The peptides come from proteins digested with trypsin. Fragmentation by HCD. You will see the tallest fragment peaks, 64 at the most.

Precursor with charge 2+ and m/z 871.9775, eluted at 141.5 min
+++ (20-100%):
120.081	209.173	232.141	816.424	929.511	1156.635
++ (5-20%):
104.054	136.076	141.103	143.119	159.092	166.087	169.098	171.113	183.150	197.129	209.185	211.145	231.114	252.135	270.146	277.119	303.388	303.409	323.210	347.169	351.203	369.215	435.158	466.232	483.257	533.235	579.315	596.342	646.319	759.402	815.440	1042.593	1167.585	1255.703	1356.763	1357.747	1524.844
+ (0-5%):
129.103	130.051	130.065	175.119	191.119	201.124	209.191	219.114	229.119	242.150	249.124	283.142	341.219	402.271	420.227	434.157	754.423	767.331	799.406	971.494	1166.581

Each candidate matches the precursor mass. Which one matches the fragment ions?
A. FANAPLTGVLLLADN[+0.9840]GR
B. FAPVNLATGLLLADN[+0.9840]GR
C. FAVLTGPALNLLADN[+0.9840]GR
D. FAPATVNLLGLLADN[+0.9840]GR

The answer is D. Series b and y, matched ions: 8 for A, 9 for B, 8 for C and 14 for D.

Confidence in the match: 0.99
What each peak is:
120.08  Imm-F
141.10  int(AP-CO)
143.12  int(LG-CO)
169.10  int(AP)
171.11  int(LG)
175.12  y(1)
191.12  a(2)
201.12  int(TV)
219.11  b(2)
232.14  y(2)
252.14  int(PAT-H2O)
270.15  int(PAT)
341.22  int(NLL)
347.17  y(3)
369.22  int(PATV)
483.26  int(PATVN)
533.24  y(5)
596.34  int(PATVNL)
646.32  y(6)
759.40  y(7)
816.42  y(8)
929.51  y(9)
1042.59  y(10)
1156.64  y(11)
1255.70  y(12)
1356.76  y(13)
1524.84  y(15)